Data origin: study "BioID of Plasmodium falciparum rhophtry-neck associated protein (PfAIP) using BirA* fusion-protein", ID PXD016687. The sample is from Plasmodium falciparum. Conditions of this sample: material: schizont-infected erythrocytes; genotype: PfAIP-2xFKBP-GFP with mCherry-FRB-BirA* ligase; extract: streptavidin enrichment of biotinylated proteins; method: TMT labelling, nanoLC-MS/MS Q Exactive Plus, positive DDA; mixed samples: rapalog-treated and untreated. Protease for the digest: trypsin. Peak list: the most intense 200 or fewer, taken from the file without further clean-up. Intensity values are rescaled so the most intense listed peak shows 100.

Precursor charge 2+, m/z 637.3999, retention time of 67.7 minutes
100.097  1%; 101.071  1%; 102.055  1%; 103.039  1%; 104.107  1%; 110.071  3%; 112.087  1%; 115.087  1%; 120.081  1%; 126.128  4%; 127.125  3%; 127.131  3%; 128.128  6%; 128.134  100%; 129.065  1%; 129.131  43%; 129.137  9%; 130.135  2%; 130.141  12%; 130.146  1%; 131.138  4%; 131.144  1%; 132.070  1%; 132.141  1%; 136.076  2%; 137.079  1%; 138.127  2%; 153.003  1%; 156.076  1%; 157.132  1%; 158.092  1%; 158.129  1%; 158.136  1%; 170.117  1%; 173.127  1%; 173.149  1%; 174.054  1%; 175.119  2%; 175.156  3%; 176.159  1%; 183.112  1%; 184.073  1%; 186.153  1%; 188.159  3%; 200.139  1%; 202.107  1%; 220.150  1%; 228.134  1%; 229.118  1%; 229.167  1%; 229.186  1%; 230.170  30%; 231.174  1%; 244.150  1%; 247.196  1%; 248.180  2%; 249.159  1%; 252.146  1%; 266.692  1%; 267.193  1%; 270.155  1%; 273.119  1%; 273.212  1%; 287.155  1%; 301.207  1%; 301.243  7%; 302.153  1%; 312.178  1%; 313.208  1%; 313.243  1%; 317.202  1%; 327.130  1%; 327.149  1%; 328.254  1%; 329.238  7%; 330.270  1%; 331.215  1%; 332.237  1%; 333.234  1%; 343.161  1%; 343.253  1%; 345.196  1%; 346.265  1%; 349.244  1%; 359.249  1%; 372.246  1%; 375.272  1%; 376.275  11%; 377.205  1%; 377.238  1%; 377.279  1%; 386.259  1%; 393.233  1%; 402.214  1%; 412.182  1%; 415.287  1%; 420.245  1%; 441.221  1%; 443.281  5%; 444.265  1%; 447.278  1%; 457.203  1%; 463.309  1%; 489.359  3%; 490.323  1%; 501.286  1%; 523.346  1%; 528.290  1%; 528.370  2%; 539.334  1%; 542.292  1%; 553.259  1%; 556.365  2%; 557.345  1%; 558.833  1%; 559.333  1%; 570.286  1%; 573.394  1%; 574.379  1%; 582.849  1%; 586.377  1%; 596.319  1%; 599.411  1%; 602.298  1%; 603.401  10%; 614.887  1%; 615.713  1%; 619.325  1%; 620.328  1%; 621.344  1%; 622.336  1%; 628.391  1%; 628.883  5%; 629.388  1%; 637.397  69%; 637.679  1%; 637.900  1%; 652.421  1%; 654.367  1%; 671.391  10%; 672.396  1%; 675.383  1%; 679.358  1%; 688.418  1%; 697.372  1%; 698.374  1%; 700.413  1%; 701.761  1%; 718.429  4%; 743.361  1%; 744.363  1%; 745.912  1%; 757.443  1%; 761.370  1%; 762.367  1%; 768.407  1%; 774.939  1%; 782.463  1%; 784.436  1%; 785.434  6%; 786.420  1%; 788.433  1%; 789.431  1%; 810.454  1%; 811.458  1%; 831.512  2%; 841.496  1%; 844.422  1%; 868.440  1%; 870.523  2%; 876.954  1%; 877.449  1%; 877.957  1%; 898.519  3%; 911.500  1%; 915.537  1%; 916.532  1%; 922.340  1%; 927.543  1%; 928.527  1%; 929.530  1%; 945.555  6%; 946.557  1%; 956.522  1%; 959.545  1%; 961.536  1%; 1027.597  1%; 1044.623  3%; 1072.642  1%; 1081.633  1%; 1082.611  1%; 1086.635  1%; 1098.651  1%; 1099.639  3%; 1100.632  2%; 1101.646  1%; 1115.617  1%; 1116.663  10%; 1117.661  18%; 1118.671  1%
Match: (tmt)-VNLDNIK(tmt) (prob. 0.99)
Mods: a TMT 6/10/11-plex tag on the N-terminus and a TMT 6/10/11-plex tag on K7 | Formula: C51[13C]8H102N12[15N]2O16 | Share of listed intensity explained: 80% | Bonds covered: 6 of 6 | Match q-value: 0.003 | Observed mass: 1272.785 Da
Peak labels:
mz,ion
376.275,y1+
489.359,y2+
603.401,y3+
718.429,y4+
831.512,y5+
945.555,y6+
329.238,b1+
443.281,b2+
556.365,b3+
671.391,b4+
785.434,b5+
898.519,b6+
359.249,y1-NH3+
586.377,y3-NH3+
700.413,y4-H2O+
927.543,y6-H2O+
928.527,y6-NH3+
539.334,b3-NH3+
654.367,b4-NH3+
768.407,b5-NH3+
301.243,a1+
415.287,a2+
528.370,a3+
757.443,a5+
870.523,a6+
628.391,precursor-H2O++
628.883,precursor-NH3++
637.397,precursor++
200.139,internal-NL-CO
228.134,internal-NL
229.118,internal-LD
343.161,internal-NLD
457.203,internal-NLDN
230.170,cleaved tag
126.128,reporter
127.125,reporter
127.131,reporter
128.128,reporter
128.134,reporter
129.131,reporter
129.137,reporter
130.135,reporter
130.141,reporter
130.146,reporter
131.138,reporter
131.144,reporter
132.141,reporter iso1
231.174,cleaved tag iso1
377.279,y1+ iso1
629.388,precursor-NH3++ iso1
637.900,precursor++ iso1
672.396,b4+ iso1
929.530,y6-NH3+ iso1
946.557,y6+ iso1